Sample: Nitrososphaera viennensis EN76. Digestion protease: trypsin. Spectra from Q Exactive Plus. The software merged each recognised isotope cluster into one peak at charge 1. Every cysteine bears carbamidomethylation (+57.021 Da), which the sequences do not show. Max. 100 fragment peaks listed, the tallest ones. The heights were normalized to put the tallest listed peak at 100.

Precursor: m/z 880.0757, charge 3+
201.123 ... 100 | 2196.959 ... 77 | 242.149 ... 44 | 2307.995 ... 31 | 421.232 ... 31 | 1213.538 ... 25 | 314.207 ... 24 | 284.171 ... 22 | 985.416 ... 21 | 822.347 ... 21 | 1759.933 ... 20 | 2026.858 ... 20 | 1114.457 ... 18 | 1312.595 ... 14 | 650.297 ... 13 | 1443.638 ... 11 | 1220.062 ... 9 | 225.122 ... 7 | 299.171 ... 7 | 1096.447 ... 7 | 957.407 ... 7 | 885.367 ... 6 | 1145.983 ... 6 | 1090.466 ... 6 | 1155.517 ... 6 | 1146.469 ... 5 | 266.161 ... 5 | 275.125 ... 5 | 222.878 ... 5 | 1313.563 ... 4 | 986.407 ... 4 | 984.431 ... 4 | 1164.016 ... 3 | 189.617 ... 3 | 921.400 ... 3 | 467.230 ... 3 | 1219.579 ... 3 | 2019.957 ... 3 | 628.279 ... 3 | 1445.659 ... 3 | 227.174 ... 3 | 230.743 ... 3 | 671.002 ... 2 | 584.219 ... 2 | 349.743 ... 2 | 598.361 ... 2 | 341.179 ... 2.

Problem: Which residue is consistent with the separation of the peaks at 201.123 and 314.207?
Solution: The spacing comes out at 113.084. That corresponds to leucine or isoleucine (L/I), residue mass 113.084.

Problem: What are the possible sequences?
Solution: SLLQGLNACTHMVVEYGDNDHHK [99%]

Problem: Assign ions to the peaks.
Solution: 201.123 [b2]; 227.174 [int(LL)]; 242.149 [int(LQ)]; 266.161 [y2-H2O]; 275.125 [int(HH)]; 284.171 [y2]; 299.171 [int(LQG)]; 314.207 [b3]; 421.232 [y3]; 650.297 [y5]; 822.347 [y7]; 921.400 [y15^2+]; 985.416 [y8]; 1090.466 [y19-NH3^2+]; 1096.447 [y9-H2O]; 1114.457 [y9]; 1213.538 [y10]; 1312.595 [y11]; 1443.638 [y12]; 2026.858 [y17]; 2196.959 [y19]; 2307.995 [y20-NH3]

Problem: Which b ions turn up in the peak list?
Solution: b2 and b3.

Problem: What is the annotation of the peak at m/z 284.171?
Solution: You are looking at y2 at m/z 284.171, which corresponds to the last 2 residues (HK), charge 1+.

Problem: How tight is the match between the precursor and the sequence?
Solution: Calculated m/z 880.0761 implies an error of -0.4 ppm.